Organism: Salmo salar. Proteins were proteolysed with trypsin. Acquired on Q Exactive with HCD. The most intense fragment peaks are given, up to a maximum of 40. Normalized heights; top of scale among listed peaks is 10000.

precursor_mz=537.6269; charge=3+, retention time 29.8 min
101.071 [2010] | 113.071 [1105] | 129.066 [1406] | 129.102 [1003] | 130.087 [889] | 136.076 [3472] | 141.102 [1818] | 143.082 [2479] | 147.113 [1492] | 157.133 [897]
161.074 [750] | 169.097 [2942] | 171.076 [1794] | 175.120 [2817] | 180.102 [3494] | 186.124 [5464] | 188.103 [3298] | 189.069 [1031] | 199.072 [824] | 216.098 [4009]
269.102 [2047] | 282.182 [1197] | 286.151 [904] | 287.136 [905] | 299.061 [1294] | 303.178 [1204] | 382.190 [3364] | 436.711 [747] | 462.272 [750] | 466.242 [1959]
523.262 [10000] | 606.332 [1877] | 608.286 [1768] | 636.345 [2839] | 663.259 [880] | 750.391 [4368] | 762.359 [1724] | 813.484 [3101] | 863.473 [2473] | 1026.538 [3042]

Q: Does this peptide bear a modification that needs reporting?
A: Yes. Modification(s): carbamidomethylation on K5.

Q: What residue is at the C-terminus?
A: Arginine, i.e. R.

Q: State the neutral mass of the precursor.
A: Neutral mass: 1609.859 Da; formula: (m/z − 1.00728) × 3.

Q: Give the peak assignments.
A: 175.12 [y1] | 303.18 [y2] | 466.24 [y3] | 523.26 [y4] | 636.35 [y5] | 750.39 [y6] | 863.47 [y7] | 1026.54 [y8] | 606.33 [y9++] | 216.10 [b2] | 287.14 [b3] | 286.15 [y2-NH3] | 199.07 [b2-NH3] | 188.10 [a2] | 462.27 [int. IK[Carbamidomethyl]Y] | 101.07 [Q immonium] | 136.08 [Y immonium]

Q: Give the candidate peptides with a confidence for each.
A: NTAIK[Carbamidomethyl]YINIGYQR (90%)

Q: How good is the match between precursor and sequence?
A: The theoretical m/z is 537.6265, which gives an error of +0.8 ppm.

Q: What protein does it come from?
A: Complement C3 (LOC106595495, A0A1S3QRL5), residues 1045 to 1057; number of other genes with the same peptide: 3.